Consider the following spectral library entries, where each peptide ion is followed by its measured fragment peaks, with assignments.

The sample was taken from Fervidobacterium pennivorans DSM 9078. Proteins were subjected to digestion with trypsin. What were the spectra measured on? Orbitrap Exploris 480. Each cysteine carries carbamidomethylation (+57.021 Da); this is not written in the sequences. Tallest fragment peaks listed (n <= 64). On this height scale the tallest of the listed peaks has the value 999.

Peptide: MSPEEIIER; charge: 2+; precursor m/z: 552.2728
[120.081, 749]
[129.102, 999]
[130.086, 207]
[136.076, 358]
[143.118, 143]
[146.063, 215]
[147.113, 245]
[155.082, 77]
[157.096, 72]
[157.133, 97]
[158.092, 66] = y1-17
[171.113, 125]
[173.092, 134]
[175.119, 406] = y1
[183.113, 90]
[191.085, 290] = a2
[197.128, 69]
[199.108, 250]
[199.180, 110]
[200.140, 96]
[201.086, 96]
[201.122, 107]
[204.080, 101]
[207.113, 296]
[215.048, 91]
[215.139, 108]
[218.150, 127]
[219.080, 133] = b2
[226.564, 165]
[227.102, 231]
[228.134, 122]
[232.075, 315]
[233.164, 140]
[235.109, 193]
[240.133, 117]
[243.134, 69]
[246.126, 68]
[249.159, 250]
[258.144, 78]
[259.109, 108]
[277.155, 154]
[306.145, 160]
[334.176, 316]
[351.202, 69]
[356.144, 142] = internal PEE
[417.244, 142] = y3
[443.237, 558] = y7^2+
[469.230, 71] = internal PEEI
[530.313, 326]
[602.315, 127]
[643.390, 108]
[659.372, 470] = y5
[688.391, 67]
[701.393, 257]
[757.432, 330]
[788.413, 525] = y6
[800.461, 126]
[842.360, 67]
[870.515, 218]
[871.505, 382]
[873.507, 68]
[885.466, 580] = y7
[972.494, 172] = y8
[973.527, 66]
P(correct): 0.99

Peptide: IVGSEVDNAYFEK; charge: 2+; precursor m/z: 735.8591
[120.081, 99] = F immonium
[127.050, 28] = internal GS-18
[129.102, 109] = y1-18
[130.086, 30] = y1-17
[136.076, 34] = Y immonium
[145.061, 34] = internal GS
[147.113, 76] = y1
[157.097, 34] = internal VG
[157.134, 37]
[185.131, 25]
[185.165, 999] = a2
[189.087, 17] = internal SE-28
[199.071, 16] = internal SE-18
[213.160, 334] = b2
[215.140, 17]
[217.082, 33] = internal SE
[226.533, 47]
[226.564, 123]
[240.134, 22]
[249.127, 19]
[256.093, 63] = internal GSE-18
[258.144, 65] = y2-18
[270.181, 90] = b3
[274.103, 47] = internal GSE
[276.155, 75] = y2
[301.115, 30] = internal DNA
[339.203, 20] = b4-18
[345.176, 22]
[349.149, 20] = internal NAY
[355.162, 37]
[357.213, 20] = b4
[373.172, 48] = internal VGSE
[423.223, 140] = y3
[440.181, 23] = internal YFE
[464.169, 16]
[511.212, 18]
[542.295, 17]
[586.288, 163] = y4
[648.353, 18]
[656.248, 42]
[657.328, 73] = y5
[673.275, 39]
[763.377, 16]
[771.368, 112] = y6
[791.327, 25]
[819.321, 33]
[832.438, 30]
[833.429, 17]
[836.348, 30]
[865.428, 19]
[886.393, 250] = y7
[945.524, 20]
[985.462, 198] = y8
[1022.494, 28]
[1082.570, 23]
[1096.488, 22] = y9-18
[1114.496, 80] = y9
[1137.547, 26]
[1201.534, 88] = y10
[1240.553, 59] = y11-18
[1258.557, 619] = y11
[1284.605, 16]
[1357.627, 48] = y12
[1358.638, 53] = y12 M+1
P(correct): 0.99